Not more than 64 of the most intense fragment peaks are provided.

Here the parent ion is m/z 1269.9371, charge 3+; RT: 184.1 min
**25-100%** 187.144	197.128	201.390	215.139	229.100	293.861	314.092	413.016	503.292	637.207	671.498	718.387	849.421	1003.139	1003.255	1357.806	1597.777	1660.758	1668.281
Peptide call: TLPVPMMNVLNGGAHADNTVDFQEFM(ox)IMPIGFER
P(correct): 0.25
Alternative assignments: TLPVPMM(ox)NVLNGGAHADNTVDFQEFMIMPIGFER (0.15); TLPVPM(ox)MNVLNGGAHADNTVDFQEFMIMPIGFER (0.15)
Neutral mass: 3806.789 Da
Fragment ions, assuming the first:
- 718.387: y6
- 849.421: y7
- 1660.758: y13
- 215.139: b2
- 197.128: b2-H2O
- 187.144: a2
- 229.100: internal PM

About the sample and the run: The sample was obtained from Chlorobaculum tepidum TLS. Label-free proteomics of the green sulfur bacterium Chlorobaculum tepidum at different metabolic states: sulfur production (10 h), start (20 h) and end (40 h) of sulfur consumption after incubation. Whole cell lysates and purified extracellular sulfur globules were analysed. The sample: material: whole cell lysate; time: 40 hours post incubation. The digestion used trypsin. Precursors were fragmented using HCD.